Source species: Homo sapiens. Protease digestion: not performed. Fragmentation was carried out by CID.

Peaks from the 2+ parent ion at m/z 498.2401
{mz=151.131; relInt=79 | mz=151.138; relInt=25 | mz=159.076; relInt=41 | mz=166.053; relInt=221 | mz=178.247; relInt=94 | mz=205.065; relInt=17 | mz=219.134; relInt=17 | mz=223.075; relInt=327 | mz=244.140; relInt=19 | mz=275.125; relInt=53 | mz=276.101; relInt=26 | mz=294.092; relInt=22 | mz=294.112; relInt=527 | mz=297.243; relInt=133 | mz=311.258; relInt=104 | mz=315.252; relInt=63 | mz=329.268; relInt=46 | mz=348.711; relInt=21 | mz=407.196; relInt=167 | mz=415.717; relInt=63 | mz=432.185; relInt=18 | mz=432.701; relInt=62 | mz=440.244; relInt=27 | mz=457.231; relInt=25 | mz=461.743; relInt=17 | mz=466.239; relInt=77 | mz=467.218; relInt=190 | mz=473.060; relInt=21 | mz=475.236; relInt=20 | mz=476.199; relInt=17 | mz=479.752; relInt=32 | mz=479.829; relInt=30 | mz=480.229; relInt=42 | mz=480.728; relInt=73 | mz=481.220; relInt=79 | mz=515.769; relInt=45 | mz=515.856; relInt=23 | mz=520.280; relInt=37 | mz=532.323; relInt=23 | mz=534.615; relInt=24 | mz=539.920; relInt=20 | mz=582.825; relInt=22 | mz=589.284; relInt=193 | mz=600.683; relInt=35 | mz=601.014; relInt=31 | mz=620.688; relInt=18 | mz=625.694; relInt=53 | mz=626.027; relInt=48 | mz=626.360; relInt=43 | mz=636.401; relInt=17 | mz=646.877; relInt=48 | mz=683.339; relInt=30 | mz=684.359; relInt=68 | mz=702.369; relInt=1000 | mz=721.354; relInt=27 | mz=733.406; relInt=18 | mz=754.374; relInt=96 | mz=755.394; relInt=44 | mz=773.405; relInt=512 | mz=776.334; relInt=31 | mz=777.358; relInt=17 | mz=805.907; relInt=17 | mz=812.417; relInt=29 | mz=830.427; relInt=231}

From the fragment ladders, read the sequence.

The neutral mass is 994.466 Da for the 2+ precursor at m/z 498.2401.

Reading from the C-terminal end, the y series starts at water plus a proton (19.018):
y1 166.053: +147.035 = M(+15.99)
y2 223.075: +57.022 = G
y3 294.112: +71.037 = A
y4 407.196: +113.084 = L/I
y5 520.280: +113.084 = L/I
y7 721.354: +201.074 = a gap (could be N + S, in either order)
The whole peptide (MH+) lies 274.12 above the last y ion, matching maybe H + H

b series | from N-terminus | start H+ (1.007):
b2 275.125: +274.118 = maybe H + H
b4 476.199: +201.074 = a gap (could be N + S, in either order)
b5 589.284: +113.085 = L/I
b6 702.369: +113.085 = L/I
b7 773.405: +71.036 = A
b8 830.427: +57.022 = G
What remains between the final b ion and the whole peptide (MH+, less water)? 147.04 = M(+15.99)

These singly charged ions give only part of the sequence: {274.118}{201.074}LLAGM(ox). Any L could be I.

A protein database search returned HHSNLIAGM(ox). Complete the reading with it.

Gap 274.118 -> HH (274.118)
Gap 201.074 -> SN (201.075)
The whole peptide comes to 994.465 Da, against 994.466 measured.

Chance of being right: 0.99
Assigned peaks: {"y1": 166.053, "y2": 223.075, "y3": 294.112, "y4": 407.196, "y5": 520.280, "y7": 721.354, "b2": 275.125, "b4": 476.199, "b5": 589.284, "b6": 702.369, "b7": 773.405, "b8": 830.427, "b8++": 415.717, "y2-CH4SO": 159.076, "y2-H2O": 205.065, "y3-H2O": 276.101, "b6-H2O": 684.359, "b7-H2O": 755.394, "b8-H2O": 812.417, "precursor-CH4SO++": 466.239}